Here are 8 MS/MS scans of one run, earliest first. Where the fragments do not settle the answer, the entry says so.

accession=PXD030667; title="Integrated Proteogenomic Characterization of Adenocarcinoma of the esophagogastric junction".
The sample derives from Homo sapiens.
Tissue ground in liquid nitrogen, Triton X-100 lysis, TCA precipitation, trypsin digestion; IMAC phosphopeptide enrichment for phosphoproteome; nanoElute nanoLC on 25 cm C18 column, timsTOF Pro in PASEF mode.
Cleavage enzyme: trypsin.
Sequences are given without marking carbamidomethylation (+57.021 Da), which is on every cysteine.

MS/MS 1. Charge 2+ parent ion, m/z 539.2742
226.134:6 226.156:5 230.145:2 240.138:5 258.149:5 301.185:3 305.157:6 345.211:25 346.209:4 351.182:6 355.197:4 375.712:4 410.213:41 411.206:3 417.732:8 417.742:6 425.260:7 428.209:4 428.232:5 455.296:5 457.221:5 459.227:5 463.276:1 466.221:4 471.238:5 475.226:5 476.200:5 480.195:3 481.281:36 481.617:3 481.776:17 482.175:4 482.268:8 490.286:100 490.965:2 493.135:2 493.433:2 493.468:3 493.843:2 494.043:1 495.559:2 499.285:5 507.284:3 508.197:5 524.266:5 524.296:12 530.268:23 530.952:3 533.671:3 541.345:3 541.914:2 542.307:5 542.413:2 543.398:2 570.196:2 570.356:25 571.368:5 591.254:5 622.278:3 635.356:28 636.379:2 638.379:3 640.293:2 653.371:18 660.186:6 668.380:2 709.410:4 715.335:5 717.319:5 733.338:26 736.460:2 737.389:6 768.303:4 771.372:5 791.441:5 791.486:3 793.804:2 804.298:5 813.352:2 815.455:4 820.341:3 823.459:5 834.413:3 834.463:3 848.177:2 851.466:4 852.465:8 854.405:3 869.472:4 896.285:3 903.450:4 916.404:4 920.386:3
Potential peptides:
- RSPS[Phospho]PKPTK 95%
Explained peaks: 345.21 = y(3) | 570.36 = y(5) | 834.41 = y(7) | 508.20 = b(4) | 733.34 = b(6) | 466.22 = b(8)++ | 455.30 = y(4)-H2O | 823.46 = y(8)-H3PO4 | 903.45 = y(8)-H2O | 410.21 = b(4)-H3PO4 | 635.36 = b(6)-H3PO4 | 715.34 = b(6)-H2O | 813.35 = b(7)-NH3 | 457.22 = b(8)-H2O++ | 480.20 = a(4) | 490.29 = precursor-H3PO4++ | 530.27 = precursor-H2O++ | 226.16 = int. PK

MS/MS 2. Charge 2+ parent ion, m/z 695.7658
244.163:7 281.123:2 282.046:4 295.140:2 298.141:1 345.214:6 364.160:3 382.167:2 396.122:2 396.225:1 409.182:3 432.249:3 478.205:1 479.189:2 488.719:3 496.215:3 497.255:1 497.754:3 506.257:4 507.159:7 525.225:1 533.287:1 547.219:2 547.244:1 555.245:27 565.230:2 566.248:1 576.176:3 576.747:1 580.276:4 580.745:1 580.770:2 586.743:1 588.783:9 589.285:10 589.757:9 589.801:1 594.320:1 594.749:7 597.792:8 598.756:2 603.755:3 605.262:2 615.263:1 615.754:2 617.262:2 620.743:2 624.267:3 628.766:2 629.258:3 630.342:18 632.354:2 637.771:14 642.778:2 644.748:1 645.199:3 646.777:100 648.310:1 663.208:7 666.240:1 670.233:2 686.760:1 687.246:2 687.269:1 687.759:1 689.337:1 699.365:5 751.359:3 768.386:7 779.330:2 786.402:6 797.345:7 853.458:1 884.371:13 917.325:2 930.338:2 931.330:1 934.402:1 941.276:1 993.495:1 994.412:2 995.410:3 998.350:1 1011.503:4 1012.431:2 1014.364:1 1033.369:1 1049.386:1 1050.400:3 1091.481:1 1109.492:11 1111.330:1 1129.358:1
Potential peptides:
- NS[Phospho]PQSS[Phospho]PTSTPK 99%
Explained peaks: 244.16 = y(2) | 345.21 = y(3) | 432.25 = y(4) | 533.29 = y(5) | 630.34 = y(6) | 797.35 = y(7) | 884.37 = y(8) | 1012.43 = y(9) | 1109.49 = y(10) | 555.25 = y(10)++ | 282.05 = b(2) | 507.16 = b(4) | 699.37 = y(7)-H3PO4 | 779.33 = y(7)-H2O | 786.40 = y(8)-H3PO4 | 994.41 = y(9)-H2O | 995.41 = y(9)-NH3 | 1011.50 = y(10)-H3PO4 | 1091.48 = y(10)-H2O | 506.26 = y(10)-H3PO4++ | 589.76 = y(11)-H3PO4++ | 281.12 = b(3)-H3PO4 | 409.18 = b(4)-H3PO4 | 496.22 = b(5)-H3PO4 | 576.18 = b(5)-H2O | 663.21 = b(6)-H3PO4 | 941.28 = b(8)-H2O | 1049.39 = b(10)-H3PO4 | 1129.36 = b(10)-H2O | 646.78 = precursor-H3PO4++ | 686.76 = precursor-H2O++ | 687.25 = precursor-NH3++

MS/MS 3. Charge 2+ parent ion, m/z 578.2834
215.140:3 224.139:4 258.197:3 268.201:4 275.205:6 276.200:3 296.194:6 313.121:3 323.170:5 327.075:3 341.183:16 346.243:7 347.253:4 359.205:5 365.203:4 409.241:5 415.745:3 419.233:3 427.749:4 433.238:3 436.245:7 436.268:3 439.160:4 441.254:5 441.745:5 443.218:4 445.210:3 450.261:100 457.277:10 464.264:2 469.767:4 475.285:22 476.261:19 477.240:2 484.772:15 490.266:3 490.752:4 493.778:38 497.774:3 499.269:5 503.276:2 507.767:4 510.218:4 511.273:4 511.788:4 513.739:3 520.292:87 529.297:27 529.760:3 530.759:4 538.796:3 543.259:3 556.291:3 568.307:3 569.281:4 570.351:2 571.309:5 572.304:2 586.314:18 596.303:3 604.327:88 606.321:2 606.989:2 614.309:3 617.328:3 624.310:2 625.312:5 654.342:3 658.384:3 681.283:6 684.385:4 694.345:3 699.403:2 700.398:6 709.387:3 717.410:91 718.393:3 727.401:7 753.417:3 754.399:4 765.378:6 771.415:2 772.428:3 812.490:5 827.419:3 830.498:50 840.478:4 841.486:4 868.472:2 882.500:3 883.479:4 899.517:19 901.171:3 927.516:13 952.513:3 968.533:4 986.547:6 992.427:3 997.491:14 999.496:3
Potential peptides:
- ASS[Phospho]LIEEAKK 99%
Explained peaks: 275.21 = y(2) | 346.24 = y(3) | 475.29 = y(4) | 604.33 = y(5) | 717.41 = y(6) | 359.21 = y(6)++ | 830.50 = y(7) | 415.75 = y(7)++ | 997.49 = y(8) | 439.16 = b(4) | 681.28 = b(6) | 457.28 = y(4)-H2O | 586.31 = y(5)-H2O | 699.40 = y(6)-H2O | 812.49 = y(7)-H2O | 899.52 = y(8)-H3PO4 | 450.26 = y(8)-H3PO4++ | 986.55 = y(9)-H3PO4 | 493.78 = y(9)-H3PO4++ | 341.18 = b(4)-H3PO4 | 992.43 = b(9)-NH3 | 529.30 = precursor-H3PO4++ | 569.28 = precursor-H2O++

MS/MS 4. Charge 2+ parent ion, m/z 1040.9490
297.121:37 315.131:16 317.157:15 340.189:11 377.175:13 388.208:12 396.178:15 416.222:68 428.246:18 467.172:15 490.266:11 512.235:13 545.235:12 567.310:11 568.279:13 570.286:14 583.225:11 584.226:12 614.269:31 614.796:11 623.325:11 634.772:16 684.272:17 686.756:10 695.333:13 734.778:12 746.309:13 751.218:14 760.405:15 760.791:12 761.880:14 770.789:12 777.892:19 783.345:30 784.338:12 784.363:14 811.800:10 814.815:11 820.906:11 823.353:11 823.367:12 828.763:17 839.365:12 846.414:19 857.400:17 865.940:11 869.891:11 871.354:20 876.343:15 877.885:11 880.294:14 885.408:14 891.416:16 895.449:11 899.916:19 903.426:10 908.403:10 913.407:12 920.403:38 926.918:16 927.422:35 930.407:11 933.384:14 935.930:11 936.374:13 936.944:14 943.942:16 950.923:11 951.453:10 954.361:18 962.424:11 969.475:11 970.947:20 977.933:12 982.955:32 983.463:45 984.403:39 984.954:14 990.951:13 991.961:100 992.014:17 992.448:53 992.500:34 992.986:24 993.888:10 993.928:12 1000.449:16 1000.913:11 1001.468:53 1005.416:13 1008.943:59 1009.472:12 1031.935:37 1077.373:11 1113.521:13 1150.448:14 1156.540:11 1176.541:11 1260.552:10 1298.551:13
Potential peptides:
- IPEINSSDM[Oxidation]SAHVTS[Phospho]PSGR 95%
Explained peaks: 416.22 = y(4) | 583.23 = y(5) | 684.27 = y(6) | 783.35 = y(7) | 920.40 = y(8) | 814.82 = y(15)++ | 871.35 = y(16)++ | 984.40 = y(18)++ | 340.19 = b(3) | 567.31 = b(5) | 1298.55 = b(12) | 839.37 = b(8)-NH3 | 784.36 = b(15)-H3PO4++ | 991.96 = precursor-H3PO4++ | 1008.94 = precursor-CH4SO++ | 1031.94 = precursor-H2O++

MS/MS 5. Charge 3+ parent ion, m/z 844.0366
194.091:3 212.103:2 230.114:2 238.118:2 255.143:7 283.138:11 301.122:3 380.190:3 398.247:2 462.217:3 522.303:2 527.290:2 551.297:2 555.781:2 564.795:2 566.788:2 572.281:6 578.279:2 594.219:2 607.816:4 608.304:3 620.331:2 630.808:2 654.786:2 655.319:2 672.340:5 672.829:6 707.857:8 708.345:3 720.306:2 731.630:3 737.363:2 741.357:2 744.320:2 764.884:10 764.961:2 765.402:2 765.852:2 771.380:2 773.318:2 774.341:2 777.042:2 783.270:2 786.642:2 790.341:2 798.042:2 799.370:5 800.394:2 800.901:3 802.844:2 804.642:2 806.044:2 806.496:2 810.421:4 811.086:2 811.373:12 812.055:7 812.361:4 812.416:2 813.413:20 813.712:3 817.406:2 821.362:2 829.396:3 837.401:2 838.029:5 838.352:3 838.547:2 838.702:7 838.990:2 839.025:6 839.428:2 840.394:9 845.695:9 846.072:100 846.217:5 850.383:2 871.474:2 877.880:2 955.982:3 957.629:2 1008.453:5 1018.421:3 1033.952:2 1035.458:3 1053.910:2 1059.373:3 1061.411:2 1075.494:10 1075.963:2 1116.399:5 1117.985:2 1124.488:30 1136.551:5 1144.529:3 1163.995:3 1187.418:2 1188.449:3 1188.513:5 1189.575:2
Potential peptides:
- GPGAPGLAHLQESQAGSDT[Phospho]DVEEGK 50%
- GPGAPGLAHLQESQAGS[Phospho]DTDVEEGK 50%
Explained peaks (top candidate): 462.22 = y(4) | 1059.37 = y(9) | 1116.40 = y(10) | 594.22 = y(11)++ | 1075.96 = y(20)++ | 1124.49 = y(21)++ | 1188.51 = y(23)++ | 212.10 = b(3) | 283.14 = b(4) | 380.19 = b(5) | 871.47 = b(10) | 564.80 = b(12)++ | 608.30 = b(13)++ | 672.34 = b(14)++ | 707.86 = b(15)++ | 837.40 = b(18)++ | 1164.00 = b(23)++ | 1018.42 = y(10)-H3PO4 | 1075.49 = y(21)-H3PO4++ | 194.09 = b(3)-H2O | 555.78 = b(12)-H2O++ | 771.38 = b(17)-NH3++ | 255.14 = a(4) | 811.37 = precursor-H3PO4+++ | 838.03 = precursor-H2O+++ | 838.35 = precursor-NH3+++

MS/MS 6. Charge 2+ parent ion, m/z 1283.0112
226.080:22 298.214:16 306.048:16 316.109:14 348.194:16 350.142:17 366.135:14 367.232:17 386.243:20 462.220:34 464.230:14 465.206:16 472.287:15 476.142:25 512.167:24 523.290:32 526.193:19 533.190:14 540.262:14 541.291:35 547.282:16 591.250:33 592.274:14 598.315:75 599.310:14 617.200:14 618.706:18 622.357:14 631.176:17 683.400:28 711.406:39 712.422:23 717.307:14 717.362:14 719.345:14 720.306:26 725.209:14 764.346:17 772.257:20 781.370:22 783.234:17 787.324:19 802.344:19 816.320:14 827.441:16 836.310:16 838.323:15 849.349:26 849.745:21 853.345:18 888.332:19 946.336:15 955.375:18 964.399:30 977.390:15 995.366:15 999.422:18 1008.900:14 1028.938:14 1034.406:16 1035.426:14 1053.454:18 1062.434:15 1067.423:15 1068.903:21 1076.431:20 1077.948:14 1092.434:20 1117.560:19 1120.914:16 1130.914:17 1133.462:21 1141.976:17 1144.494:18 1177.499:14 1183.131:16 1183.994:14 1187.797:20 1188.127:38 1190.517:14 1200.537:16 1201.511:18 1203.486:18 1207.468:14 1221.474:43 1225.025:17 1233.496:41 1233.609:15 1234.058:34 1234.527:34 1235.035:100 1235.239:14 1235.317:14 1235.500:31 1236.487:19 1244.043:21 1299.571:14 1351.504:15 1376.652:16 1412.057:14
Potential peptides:
- ALLSSS[Phospho]GLNEYEEENEEEDAEK 45%
- ALLS[Phospho]SSGLNEYEEENEEEDAEK 35%
- ALLSS[Phospho]SGLNEYEEENEEEDAEK 15%
Explained peaks (top candidate): 462.22 = y(4) | 720.31 = y(6) | 849.35 = y(7) | 1092.43 = y(9) | 1221.47 = y(10) | 298.21 = b(3) | 955.38 = y(16)-NH3++ | 1141.98 = y(20)-H3PO4++ | 367.23 = b(4)-H2O | 598.32 = b(7)-H3PO4 | 711.41 = b(8)-H3PO4 | 1117.56 = b(11)-H3PO4

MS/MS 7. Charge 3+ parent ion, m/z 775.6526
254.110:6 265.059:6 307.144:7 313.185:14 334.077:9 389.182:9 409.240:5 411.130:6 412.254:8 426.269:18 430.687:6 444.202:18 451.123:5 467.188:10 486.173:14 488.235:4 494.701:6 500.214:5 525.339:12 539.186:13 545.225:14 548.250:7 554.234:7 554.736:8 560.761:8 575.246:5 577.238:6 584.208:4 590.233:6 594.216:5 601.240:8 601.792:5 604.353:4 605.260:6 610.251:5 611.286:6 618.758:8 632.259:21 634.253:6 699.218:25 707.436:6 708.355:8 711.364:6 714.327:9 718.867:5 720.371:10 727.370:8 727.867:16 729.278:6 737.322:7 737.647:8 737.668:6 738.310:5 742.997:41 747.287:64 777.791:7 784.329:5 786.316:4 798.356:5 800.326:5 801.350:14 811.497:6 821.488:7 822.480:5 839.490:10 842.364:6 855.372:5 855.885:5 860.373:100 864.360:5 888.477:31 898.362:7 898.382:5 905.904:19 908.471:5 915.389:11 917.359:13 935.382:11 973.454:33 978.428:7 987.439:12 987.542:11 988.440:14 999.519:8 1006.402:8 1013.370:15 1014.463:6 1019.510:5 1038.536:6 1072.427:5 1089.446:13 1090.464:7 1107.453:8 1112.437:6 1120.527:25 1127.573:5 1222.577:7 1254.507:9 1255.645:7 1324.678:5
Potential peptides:
- S[Phospho]PSYTNDSTATFIIDGMHCK 85%
- SPS[Phospho]YTNDSTATFIIDGMHCK 10%
Explained peaks (top candidate): 307.14 = y(2) | 444.20 = y(3) | 575.25 = y(4) | 632.26 = y(5) | 747.29 = y(6) | 860.37 = y(7) | 430.69 = y(7)++ | 973.45 = y(8) | 1120.53 = y(9) | 560.76 = y(9)++ | 611.29 = y(10)++ | 798.36 = y(14)++ | 855.37 = y(15)++ | 905.90 = y(16)++ | 987.44 = y(17)++ | 265.06 = b(2) | 729.28 = y(6)-H2O | 842.36 = y(7)-H2O | 978.43 = y(17)-H2O++ | 254.11 = b(3)-H3PO4 | 334.08 = b(3)-H2O | 935.38 = b(9)-H3PO4 | 1006.40 = b(10)-H3PO4 | 1107.45 = b(11)-H3PO4 | 1254.51 = b(12)-H3PO4 | 743.00 = precursor-H3PO4+++

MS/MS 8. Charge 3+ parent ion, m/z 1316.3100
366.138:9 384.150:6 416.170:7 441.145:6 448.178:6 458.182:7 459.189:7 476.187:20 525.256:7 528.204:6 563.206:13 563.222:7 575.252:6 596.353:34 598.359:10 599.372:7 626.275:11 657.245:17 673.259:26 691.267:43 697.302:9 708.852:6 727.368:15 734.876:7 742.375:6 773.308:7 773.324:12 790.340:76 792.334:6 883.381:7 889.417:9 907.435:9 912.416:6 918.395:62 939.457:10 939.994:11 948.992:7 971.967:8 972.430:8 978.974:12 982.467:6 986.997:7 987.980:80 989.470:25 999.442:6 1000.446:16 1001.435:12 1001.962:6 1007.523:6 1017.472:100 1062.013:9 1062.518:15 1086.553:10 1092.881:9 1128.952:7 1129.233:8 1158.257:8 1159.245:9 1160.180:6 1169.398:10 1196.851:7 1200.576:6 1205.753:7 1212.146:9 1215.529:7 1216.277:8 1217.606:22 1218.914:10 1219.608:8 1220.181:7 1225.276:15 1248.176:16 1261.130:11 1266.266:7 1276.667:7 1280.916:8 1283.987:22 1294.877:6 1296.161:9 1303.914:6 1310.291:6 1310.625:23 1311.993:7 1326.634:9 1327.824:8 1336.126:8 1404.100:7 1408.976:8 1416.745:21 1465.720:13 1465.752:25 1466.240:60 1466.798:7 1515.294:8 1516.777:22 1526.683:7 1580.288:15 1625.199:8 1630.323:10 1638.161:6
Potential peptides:
- GSMEASQVQVPLEASPITFPPPCAPERPPIS[Phospho]PVPGAR 90%
Explained peaks: 596.35 = y(6) | 939.46 = y(17)++ | 987.98 = y(18)++ | 1296.16 = y(24)++ | 1465.72 = y(27)++ | 1515.29 = y(28)++ | 476.19 = b(5) | 563.21 = b(6) | 691.27 = b(7) | 790.34 = b(8) | 918.40 = b(9) | 1017.47 = b(10) | 978.97 = y(18)-H2O++ | 1416.75 = y(27)-H3PO4++ | 673.26 = b(7)-H2O | 773.31 = b(8)-NH3 | 999.44 = b(10)-H2O | 1000.45 = b(10)-NH3 | 989.47 = a(10) | 1310.29 = precursor-H2O+++ | 1310.63 = precursor-NH3+++